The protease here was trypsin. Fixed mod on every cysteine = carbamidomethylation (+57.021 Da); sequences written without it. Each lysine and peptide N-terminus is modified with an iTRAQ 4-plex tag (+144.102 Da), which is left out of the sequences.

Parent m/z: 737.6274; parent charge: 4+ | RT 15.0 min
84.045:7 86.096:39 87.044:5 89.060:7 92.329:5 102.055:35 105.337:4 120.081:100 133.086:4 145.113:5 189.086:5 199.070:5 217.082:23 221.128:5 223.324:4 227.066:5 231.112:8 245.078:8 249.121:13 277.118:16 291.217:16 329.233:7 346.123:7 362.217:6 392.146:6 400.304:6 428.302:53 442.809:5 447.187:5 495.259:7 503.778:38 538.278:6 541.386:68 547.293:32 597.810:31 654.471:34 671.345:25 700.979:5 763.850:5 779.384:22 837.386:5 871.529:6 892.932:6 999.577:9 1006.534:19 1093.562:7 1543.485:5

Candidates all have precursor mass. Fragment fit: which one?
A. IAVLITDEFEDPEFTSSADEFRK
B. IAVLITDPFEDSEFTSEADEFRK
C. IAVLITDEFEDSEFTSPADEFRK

(C)
For the b and y ions, the match counts are 8 for A, 6 for B and 14 for C.

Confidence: 99%
Peak labels:
84.05  imm. E-H2O
86.10  imm. L/I
102.06  imm. E
120.08  imm. F
189.09  TS internal
199.07  TD-H2O internal
217.08  TD internal
227.07  DE-H2O internal
245.08  DE internal
277.12  EF internal
291.22  y1
329.23  b2
346.12  TDE internal
362.22  y4 2+
392.15  DEF internal
400.30  a3
428.30  b3
495.26  y7-NH3 2+
503.78  y7 2+
538.28  y8-H2O 2+
541.39  b4
547.29  y8 2+
597.81  y9 2+
654.47  b5
671.35  y10 2+
779.38  y12 2+
999.58  b8
1006.53  y7
1093.56  y8